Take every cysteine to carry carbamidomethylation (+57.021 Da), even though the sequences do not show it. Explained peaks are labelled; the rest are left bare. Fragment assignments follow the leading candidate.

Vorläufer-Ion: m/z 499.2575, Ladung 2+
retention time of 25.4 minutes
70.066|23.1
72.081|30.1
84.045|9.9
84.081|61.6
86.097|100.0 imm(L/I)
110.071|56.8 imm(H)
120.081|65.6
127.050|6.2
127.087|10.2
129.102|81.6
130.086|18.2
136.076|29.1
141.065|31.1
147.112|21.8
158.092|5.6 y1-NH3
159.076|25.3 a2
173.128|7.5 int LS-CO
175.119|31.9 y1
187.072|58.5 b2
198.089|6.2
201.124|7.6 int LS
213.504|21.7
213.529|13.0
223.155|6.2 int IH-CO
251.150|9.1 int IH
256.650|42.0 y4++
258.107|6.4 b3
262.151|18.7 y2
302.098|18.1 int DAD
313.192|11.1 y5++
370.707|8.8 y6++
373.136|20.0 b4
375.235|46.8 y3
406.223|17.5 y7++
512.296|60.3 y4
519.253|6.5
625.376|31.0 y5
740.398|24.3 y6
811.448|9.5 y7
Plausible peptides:
1. ADADIHLSR | high, 99%
Mods: none
Formula: C41H68N14O15
Calculated monoisotopic mass: 996.4989 Da
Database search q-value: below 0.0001
Taxon: Dreissena polymorpha
Precursor neutral mass: 996.500 Da

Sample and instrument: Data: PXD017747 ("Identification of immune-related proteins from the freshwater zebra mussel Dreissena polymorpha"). Taxon: Dreissena polymorpha. Protease used: trypsin. Data were collected on Q Exactive HF.